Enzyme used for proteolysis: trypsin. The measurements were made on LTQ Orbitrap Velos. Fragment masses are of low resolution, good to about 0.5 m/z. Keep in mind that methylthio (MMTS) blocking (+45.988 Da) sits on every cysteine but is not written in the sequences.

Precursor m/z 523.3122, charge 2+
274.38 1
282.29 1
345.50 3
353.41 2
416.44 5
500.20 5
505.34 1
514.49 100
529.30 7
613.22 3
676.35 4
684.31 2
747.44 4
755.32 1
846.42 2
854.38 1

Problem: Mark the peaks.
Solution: [(416.44, "y4"), (529.30, "y5 +L"), (676.35, "y6 +F"), (747.44, "y7 +A"), (846.42, "y8 +V"), (353.41, "b4-NH3"), (500.20, "b5-NH3"), (613.22, "b6-NH3"), (684.31, "b7-NH3"), (514.49, "parent-H2O^2")]

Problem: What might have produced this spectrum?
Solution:
  QAVAFLAAVR 0.99